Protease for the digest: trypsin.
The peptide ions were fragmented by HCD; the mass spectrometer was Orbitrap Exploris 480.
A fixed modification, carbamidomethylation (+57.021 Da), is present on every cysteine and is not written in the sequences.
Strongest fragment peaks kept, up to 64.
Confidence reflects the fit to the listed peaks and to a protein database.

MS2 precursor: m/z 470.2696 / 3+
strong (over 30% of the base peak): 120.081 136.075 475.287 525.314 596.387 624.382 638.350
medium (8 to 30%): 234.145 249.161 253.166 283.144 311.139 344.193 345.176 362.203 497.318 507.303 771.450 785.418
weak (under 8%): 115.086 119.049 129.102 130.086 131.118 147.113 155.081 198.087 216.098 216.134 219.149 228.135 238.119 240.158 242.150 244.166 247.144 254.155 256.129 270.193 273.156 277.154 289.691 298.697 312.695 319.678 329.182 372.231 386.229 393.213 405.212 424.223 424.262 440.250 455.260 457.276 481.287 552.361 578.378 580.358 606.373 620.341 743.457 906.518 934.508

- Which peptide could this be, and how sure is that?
  1. LRPGTVFYLQSK 99%

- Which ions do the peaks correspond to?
  immonium F at 120.081, b6 at 624.382, immonium Y at 136.075, y5 at 638.350, b5 at 525.314, y4 at 475.287, a6 at 596.387, b5-H2O at 507.303, y6 at 785.418, y2 at 234.145, internal-FY-CO at 283.144, y3-NH3 at 345.176, b2-NH3 at 253.166, y3 at 362.203, b7 at 771.450, a5 at 497.318, y3-H2O at 344.193, internal-FY at 311.139, internal-YL-CO at 249.161, b2 at 270.193, a7 at 743.457, y1-H2O at 129.102, internal-LQ at 242.150, internal-YL at 277.154, internal-YLQ at 405.212, y1 at 147.113, b4 at 424.262, internal-FYL at 424.223, b6-H2O at 606.373, internal-QS at 216.098, y2-H2O at 216.134, y1-NH3 at 130.086, internal-VF-CO at 219.149, internal-PG at 155.081, y5^2+ at 319.678, internal-LQS at 329.182, a8 at 906.518, b8 at 934.508, y5-H2O at 620.341, b7^2+ at 386.229, y4-H2O at 457.276, b6^2+ at 312.695, internal-PGT-H2O at 238.119, internal-QS-H2O at 198.087, b5-H2O^2+ at 254.155, internal-PGT at 256.129, y6^2+ at 393.213, internal-VF at 247.144

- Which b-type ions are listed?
  b2, b4, b5, b6, b7 and b8.

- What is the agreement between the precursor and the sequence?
  Theoretical m/z = 470.2698, thus error = -0.3 ppm.

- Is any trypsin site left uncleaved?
  Zero missed sites.

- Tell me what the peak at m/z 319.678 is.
  The ion observed at m/z 319.678 is y5^2+. It represents the last 5 residues (YLQSK), charge 2+.